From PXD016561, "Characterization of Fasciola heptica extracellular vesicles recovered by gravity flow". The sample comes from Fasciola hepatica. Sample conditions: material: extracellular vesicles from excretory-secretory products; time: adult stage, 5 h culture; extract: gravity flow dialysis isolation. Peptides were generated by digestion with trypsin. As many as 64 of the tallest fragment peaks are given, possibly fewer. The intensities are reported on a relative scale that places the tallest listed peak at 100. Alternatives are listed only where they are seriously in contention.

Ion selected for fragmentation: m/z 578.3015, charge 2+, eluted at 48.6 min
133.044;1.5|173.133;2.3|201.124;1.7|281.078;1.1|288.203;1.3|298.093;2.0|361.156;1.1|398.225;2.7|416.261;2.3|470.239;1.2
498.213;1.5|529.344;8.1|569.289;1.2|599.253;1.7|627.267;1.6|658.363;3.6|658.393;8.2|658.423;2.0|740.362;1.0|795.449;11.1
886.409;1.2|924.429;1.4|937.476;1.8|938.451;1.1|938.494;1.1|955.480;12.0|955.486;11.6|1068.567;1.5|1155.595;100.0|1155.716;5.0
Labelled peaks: 1155.595: p; 955.480: y(8); 795.449: y(7); 658.393: y(6); 529.344: y(5); 398.225: y(7)++; 416.261: y(4); 937.476: y(8)-H2O; 201.124: b(2); 627.267: b(5); 133.044: immonium C(cam); 498.213: b(4); 1068.567: y(9); 288.203: y(2); 569.289: p-H2O++; 361.156: b(3); 938.451: y(8)-NH3
Potential peptides:
  SIC[+57.0215]HELGALR | firm
Elemental formula: C48H82N16O15S
Intensity explained: 82%
Backbone bonds with an ion: 7 of 9
Source protein: BRO1 domain and CAAX motif containing (D915_006907, A0A4E0R3D7)
Location: 31-40
Taxon: Fasciola hepatica
Residues whose order the peaks leave open: G7-A8, L9-R10